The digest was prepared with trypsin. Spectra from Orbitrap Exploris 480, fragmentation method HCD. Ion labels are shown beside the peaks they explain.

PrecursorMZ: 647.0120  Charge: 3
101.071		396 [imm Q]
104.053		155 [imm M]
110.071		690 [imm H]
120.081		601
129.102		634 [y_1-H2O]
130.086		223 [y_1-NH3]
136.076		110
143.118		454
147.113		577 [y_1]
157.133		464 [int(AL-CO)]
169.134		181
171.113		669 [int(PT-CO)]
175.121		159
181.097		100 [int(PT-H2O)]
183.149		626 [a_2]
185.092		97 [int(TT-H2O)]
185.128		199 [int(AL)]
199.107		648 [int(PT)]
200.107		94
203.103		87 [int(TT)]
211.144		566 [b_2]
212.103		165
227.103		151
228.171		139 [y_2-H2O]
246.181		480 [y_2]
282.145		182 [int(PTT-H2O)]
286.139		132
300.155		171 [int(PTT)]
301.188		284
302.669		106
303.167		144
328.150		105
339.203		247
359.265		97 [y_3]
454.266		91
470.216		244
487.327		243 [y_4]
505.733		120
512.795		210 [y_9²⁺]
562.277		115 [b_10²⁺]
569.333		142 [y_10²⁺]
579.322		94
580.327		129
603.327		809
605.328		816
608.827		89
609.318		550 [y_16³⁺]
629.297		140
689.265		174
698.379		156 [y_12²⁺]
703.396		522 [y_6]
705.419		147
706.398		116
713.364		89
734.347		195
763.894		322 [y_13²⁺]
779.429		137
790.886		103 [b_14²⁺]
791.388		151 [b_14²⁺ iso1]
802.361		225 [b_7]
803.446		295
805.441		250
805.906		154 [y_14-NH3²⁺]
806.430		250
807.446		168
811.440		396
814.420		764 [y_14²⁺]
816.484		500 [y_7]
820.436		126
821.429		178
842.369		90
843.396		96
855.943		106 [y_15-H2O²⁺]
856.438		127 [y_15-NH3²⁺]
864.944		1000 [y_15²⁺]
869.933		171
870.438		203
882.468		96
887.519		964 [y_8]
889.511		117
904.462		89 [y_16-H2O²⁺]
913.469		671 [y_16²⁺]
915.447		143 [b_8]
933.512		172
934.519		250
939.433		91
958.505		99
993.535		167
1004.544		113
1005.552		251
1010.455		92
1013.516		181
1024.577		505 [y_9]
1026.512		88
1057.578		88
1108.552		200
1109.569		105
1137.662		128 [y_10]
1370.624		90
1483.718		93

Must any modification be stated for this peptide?
No reportable modification.

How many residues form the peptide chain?
Its length is 17 residues.

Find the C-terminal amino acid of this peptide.
Lysine [K].

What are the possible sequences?
IPTTMEELHALTDQIVK
Reliability: 99%
Probable second peptide in the scan: NNIHIIDLAQTVPMLSR [z=3] - 175.121 (y_1), 603.327 (y_5), 803.446 (y_7), 820.436 (b_7), 933.512 (b_8)